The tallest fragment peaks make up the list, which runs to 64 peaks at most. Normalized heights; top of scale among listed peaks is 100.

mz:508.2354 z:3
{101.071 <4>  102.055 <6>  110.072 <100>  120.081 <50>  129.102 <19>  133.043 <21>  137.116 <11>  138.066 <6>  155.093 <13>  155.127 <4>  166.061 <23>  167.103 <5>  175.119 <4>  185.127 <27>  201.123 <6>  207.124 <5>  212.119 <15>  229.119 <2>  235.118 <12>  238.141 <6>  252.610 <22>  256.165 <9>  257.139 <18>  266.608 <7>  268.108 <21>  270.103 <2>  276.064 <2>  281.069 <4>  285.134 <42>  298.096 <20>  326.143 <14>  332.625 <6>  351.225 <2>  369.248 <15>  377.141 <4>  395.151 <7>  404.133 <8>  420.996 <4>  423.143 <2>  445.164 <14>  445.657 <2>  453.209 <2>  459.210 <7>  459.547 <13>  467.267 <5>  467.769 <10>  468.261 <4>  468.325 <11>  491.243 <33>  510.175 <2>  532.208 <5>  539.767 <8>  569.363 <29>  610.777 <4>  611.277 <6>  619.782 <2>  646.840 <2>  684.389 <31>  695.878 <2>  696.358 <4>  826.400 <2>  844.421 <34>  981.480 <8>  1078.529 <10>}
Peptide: FHC(cam)PHC(cam)DTVIAR(+10)
P(correct): 0.99
Modified residues: carbamidomethylation on C3, carbamidomethylation on C6 and a heavy SILAC label on R12
Calculated monoisotopic mass: 1521.6845 Da
Share of listed intensity explained: 66%
Bond coverage: 10 of 11
What each peak is: 110.07 immonium H | 120.08 immonium F | 133.04 immonium C(cam) | 185.13 y1 | 201.12 TV internal | 207.12 PH-CO internal | 235.12 PH internal | 256.17 y2 | 257.14 a2 | 270.10 HC(cam)-CO internal | 276.06 C(cam)D internal | 285.13 b2 | 298.10 HC(cam) internal | 369.25 y3 | 395.15 HC(cam)P internal | 445.16 b3 | 459.21 y11³⁺ | 491.24 y8²⁺ | 510.18 PHC(cam)D internal | 532.21 HC(cam)PH internal | 539.77 y9²⁺ | 569.36 y5 | 610.78 y10-H2O²⁺ | 611.28 y10-NH3²⁺ | 619.78 y10²⁺ | 684.39 y6 | 844.42 y7 | 981.48 y8 | 1078.53 y9

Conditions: Species of origin: Homo sapiens. Sample details: strain: HEK293T; material: nuclear extract pull-down; extract: mononucleosome pull-down, in-gel digest; bait: H2AK119ub1 mononucleosome and unmodified H2A mononucleosome mixed. The protease used was trypsin. Which instrument and fragmentation? Q Exactive and HCD.